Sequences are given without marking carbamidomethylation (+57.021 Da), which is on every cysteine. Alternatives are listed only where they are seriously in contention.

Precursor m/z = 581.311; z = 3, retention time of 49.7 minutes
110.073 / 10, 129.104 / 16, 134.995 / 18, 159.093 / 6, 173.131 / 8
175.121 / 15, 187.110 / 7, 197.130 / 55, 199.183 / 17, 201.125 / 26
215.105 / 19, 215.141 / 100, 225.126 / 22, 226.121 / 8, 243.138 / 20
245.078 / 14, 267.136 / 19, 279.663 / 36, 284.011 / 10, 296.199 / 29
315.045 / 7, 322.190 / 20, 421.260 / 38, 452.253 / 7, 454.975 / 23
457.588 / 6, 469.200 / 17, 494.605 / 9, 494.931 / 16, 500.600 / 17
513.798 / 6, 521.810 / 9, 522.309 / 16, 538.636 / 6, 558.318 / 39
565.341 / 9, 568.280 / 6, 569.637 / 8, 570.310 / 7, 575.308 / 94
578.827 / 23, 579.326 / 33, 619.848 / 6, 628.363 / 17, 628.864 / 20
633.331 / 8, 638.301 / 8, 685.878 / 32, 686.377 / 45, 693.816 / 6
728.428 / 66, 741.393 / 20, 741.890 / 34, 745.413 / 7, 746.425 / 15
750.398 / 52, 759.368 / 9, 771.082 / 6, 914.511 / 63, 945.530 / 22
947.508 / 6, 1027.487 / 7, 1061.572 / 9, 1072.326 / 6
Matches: {"ELEDVNKWGLHVFR": "confident, 99%"}
Molecular formula: C80H120N22O22
Bond coverage: 11 of 13
Source protein: 3',5'-cyclic-AMP phosphodiesterase 4D (PDE4D, Q08499)
Location: 397-410
Precursor neutral mass: 1740.911 Da
Order not shown by the fragments: E1-L2, G9-L10
Assignments: immonium H (110.07) | immonium W (159.09) | y1 (175.12) | internal-DV-CO (187.11) | internal-DV (215.11) | a2 (215.14) | b2-H2O (225.13) | b2 (243.14) | internal-ED (245.08) | y4²⁺ (279.66) | y2 (322.19) | y3 (421.26) | y11³⁺ (457.59) | b4-H2O (469.20) | y12³⁺ (500.60) | y8²⁺ (521.81) | y4 (558.32) | y9-NH3²⁺ (570.31) | precursor-H2O³⁺ (575.31) | y9²⁺ (578.83) | y10-NH3²⁺ (619.85) | y10²⁺ (628.36) | y10²⁺+i (628.86) | y11²⁺ (685.88) | y11²⁺+i (686.38) | y6 (728.43) | y12-H2O²⁺ (741.39) | y12-NH3²⁺ (741.89) | y12²⁺ (750.40) | y7 (914.51)

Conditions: Source organism: Homo sapiens. Protease: trypsin. The fragmentation method was HCD.